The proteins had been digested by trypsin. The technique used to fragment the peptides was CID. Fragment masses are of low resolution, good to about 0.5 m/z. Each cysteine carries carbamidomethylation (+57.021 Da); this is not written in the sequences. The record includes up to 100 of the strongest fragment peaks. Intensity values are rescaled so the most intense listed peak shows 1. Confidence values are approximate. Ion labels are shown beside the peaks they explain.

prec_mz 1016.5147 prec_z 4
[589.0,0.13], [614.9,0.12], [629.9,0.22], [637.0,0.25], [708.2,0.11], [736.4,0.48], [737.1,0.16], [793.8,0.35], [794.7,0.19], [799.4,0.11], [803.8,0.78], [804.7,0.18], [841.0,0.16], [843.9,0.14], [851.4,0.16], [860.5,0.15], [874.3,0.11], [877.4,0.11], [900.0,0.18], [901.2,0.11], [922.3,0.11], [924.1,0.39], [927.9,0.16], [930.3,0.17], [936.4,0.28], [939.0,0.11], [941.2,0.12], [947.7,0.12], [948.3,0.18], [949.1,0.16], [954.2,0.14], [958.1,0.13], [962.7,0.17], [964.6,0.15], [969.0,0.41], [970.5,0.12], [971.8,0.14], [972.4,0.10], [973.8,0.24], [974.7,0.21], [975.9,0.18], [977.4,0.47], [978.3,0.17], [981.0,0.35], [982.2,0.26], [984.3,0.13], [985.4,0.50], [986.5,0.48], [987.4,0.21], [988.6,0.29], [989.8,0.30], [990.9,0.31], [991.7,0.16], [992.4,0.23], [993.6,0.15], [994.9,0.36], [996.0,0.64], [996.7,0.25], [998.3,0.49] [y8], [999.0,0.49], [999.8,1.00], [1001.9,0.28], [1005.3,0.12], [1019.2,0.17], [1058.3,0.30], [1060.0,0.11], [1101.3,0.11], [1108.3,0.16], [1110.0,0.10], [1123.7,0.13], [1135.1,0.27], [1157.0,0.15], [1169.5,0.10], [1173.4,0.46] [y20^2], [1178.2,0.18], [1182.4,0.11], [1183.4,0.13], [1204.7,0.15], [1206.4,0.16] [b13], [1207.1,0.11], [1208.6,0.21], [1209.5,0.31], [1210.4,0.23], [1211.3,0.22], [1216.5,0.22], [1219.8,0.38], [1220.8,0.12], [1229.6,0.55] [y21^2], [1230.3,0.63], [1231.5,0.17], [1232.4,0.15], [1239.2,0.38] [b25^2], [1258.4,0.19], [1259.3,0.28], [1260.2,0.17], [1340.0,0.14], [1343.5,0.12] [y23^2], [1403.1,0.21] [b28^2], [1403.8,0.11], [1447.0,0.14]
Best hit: TDAEGGFGSDVVATANILETSTQVIDGRPYYFVTVLTR
Estimated probability: 0.90
Not ruled out: none
PTMs: none; Chemical formula: C180H280N46O61; Precursor mass error: +1.8 ppm; Explained intensity: 10%; Measured neutral mass: 4062.030 Da; Order taken from the database: T1-A13, T14-A15, N16-I17, E19-I25, D26-R28, P29-Y30, Y31-R38